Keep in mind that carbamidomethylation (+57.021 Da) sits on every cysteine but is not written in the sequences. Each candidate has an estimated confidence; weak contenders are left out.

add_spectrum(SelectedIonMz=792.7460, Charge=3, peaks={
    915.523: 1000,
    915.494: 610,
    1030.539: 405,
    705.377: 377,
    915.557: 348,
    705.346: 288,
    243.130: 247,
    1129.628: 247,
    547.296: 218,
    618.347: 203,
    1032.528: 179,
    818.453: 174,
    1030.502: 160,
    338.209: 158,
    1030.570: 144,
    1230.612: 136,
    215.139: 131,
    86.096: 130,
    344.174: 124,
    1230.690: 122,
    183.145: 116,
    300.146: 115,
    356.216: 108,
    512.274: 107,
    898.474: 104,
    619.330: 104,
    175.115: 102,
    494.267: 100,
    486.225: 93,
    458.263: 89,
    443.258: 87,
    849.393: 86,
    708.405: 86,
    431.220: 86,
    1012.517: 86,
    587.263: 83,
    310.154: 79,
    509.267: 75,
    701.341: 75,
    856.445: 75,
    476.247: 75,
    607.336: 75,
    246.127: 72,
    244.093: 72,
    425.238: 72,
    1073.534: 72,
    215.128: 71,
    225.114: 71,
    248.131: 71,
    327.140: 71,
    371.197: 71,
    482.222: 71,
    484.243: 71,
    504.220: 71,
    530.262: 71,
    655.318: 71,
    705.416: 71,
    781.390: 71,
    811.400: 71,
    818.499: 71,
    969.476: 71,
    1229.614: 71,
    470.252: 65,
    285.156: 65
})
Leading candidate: ELLSSLTECLTVDPLSASVWR (0.90)
Modified residues: only the fixed ones | Monoisotopic mass: 2375.2043 Da | Neutral mass: 2375.216 Da | Order not shown by the fragments: E1-L2, S5-V12, S18-R21
Ions assigned:
- y4, 547.296
- y5, 618.347
- y6, 705.377
- y7, 818.453
- y8, 915.494
- y8(2+), 458.263
- y9, 1030.539
- b2, 243.130
- b3, 356.216
- b4, 443.258
- y2-NH3, 344.174
- y4-NH3, 530.262
- y8-NH3, 898.474
- y9-H2O, 1012.517
- b3-H2O, 338.209
- b4-H2O, 425.238
- b5-H2O, 512.274
- b11-H2O, 1229.614
- a2, 215.139
- immonium L/I, 86.096

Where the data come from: Material from Homo sapiens was analysed. Digest: trypsin. Spectra were acquired on TripleTOF 5600.